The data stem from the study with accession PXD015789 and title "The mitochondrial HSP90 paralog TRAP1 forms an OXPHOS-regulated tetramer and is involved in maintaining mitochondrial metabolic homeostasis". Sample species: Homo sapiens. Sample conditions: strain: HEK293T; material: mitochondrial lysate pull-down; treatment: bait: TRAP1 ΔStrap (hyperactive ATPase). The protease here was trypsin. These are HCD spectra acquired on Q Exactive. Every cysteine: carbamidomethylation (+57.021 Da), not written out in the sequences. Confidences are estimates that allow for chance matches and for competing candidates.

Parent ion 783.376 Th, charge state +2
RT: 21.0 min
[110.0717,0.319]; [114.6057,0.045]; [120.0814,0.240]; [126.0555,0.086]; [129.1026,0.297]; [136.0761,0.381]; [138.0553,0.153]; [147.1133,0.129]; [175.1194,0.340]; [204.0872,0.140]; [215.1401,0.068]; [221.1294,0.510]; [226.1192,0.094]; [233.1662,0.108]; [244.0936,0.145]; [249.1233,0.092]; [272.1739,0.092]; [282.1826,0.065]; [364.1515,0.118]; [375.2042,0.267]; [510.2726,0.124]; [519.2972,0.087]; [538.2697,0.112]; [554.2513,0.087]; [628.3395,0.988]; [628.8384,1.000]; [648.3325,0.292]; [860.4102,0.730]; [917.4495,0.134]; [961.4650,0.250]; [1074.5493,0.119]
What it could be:
- TFDQLTPDESKER, probability 99%
PTMs: none; Calculated monoisotopic mass: 1564.7369 Da; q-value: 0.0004; Measured neutral mass: 1564.737 Da; Order not shown by the fragments: T1-F2, P7-D8, S10-E12
Assigned peaks: imm. F = 120.0814; y1 = 175.1194; a2 = 221.1294; b2 = 249.1233; b3 = 364.1515; y4 = 519.2972; y5 = 648.3325; y7 = 860.4102; y8 = 961.4650; y9 = 1074.5493